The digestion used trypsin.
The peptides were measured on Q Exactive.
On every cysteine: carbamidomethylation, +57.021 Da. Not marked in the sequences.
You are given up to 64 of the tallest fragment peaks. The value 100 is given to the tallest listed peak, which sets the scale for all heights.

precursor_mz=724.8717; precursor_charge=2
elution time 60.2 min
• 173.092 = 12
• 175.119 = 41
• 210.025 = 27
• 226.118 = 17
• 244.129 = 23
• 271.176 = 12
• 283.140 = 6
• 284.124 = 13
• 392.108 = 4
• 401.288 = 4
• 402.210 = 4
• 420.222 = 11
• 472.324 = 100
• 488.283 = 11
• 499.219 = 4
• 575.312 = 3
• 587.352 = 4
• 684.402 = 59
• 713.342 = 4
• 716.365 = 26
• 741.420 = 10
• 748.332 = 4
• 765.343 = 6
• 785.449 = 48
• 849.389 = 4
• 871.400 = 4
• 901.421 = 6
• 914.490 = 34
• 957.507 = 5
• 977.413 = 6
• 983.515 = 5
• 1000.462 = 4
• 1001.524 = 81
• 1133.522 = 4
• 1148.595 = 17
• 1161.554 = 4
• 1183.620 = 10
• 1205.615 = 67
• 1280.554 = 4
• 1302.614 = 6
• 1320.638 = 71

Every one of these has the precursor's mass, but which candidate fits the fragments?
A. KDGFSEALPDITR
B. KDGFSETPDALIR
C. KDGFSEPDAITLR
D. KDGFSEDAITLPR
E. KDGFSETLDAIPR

Option B.

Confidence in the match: very strong
Fragment matches: y1 175.119 | b2-H2O 226.118 | b2 244.129 | y2-NH3 271.176 | b3-H2O 283.140 | b3-NH3 284.124 | y3 401.288 | y4 472.324 | y5 587.352 | y6 684.402 | precursor-NH3++ 716.365 | b7 765.343 | y7 785.449 | y8 914.490 | b9 977.413 | y9-H2O 983.515 | y9 1001.524 | y10 1148.595 | b11 1161.554 | y11 1205.615 | y12-H2O 1302.614 | y12 1320.638